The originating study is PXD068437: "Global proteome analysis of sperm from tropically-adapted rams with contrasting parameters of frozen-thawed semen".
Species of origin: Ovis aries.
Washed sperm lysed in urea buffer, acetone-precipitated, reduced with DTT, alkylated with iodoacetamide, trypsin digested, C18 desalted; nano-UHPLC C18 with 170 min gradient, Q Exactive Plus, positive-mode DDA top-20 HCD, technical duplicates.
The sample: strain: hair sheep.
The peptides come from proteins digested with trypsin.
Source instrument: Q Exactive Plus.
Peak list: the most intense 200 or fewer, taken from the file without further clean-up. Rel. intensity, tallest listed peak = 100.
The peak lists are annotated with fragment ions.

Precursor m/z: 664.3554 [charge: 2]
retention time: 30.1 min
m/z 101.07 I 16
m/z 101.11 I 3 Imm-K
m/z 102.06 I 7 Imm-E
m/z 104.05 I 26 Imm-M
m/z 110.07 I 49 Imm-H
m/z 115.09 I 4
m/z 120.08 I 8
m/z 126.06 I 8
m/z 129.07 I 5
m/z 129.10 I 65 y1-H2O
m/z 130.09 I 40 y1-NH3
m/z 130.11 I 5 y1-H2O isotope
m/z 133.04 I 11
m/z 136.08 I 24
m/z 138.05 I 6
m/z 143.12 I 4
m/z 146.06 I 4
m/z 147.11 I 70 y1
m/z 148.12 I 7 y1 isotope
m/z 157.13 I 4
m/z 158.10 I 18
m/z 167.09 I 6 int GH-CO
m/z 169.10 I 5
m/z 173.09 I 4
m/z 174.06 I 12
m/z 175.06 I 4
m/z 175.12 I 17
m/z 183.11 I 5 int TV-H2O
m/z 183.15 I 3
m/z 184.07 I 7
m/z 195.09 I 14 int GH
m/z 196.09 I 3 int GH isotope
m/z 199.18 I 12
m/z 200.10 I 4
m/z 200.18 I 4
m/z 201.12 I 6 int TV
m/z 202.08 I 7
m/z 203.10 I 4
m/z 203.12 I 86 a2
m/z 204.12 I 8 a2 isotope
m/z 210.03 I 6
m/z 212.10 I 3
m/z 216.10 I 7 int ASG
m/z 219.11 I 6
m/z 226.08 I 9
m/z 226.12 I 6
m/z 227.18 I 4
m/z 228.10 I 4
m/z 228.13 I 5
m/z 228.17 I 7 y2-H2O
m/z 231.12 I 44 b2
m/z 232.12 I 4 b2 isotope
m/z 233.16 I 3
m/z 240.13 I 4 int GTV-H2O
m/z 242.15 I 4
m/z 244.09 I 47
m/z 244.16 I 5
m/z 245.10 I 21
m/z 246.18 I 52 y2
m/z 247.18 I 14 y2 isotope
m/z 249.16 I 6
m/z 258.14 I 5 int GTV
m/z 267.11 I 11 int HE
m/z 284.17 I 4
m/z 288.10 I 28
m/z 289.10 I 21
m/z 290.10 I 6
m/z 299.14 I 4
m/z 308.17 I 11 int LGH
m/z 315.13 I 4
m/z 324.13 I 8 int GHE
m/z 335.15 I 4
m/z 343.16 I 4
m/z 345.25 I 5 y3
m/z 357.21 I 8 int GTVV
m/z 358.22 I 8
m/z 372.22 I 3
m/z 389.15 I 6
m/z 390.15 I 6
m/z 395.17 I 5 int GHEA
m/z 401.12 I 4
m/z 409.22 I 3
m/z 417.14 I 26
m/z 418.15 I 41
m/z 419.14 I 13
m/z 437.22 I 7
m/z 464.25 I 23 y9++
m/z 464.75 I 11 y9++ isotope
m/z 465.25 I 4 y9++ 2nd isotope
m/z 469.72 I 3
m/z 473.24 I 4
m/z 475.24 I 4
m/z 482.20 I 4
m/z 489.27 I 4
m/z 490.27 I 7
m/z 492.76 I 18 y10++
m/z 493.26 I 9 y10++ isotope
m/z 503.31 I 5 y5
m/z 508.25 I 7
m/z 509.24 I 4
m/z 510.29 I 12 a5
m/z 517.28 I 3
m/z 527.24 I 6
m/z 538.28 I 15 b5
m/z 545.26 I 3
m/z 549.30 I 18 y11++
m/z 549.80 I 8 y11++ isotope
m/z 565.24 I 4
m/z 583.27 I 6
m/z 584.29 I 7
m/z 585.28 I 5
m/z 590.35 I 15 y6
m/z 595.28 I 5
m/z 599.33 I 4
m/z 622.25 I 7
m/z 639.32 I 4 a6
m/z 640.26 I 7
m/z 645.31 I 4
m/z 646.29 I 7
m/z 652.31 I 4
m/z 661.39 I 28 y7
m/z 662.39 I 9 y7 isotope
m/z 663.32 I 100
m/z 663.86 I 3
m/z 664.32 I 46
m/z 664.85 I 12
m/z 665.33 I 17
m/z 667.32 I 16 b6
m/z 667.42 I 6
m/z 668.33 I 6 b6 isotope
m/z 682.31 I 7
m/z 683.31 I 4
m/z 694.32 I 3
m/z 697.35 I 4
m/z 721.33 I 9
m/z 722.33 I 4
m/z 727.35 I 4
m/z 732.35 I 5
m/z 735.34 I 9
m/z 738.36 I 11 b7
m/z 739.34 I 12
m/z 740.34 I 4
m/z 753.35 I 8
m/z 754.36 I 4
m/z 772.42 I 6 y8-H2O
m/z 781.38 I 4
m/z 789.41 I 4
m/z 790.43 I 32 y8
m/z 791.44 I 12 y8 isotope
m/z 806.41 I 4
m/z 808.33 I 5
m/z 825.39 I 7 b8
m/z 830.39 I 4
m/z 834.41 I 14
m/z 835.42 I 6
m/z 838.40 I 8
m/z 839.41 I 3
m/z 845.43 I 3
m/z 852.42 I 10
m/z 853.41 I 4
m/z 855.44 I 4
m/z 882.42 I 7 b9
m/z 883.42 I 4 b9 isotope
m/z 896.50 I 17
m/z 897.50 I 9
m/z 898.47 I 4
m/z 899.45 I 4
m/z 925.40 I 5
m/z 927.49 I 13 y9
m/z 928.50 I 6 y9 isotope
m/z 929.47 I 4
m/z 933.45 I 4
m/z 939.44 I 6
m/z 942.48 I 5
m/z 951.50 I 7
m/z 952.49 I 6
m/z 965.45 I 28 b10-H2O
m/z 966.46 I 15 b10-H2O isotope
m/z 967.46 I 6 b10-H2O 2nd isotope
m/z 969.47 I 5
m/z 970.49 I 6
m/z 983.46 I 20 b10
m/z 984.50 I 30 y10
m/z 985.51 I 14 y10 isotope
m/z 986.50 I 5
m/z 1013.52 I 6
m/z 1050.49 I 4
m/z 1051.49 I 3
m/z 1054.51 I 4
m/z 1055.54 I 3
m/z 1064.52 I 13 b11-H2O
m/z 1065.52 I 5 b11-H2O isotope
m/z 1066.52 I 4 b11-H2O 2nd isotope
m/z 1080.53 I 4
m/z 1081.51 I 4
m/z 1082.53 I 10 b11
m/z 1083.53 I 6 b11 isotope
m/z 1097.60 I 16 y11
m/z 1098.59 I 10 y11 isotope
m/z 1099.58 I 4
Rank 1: MVLGHEASGTVVK - firm
Molecular formula: C57H98N16O18S
Intensity explained: 50%
Cleavages seen: 11 of 12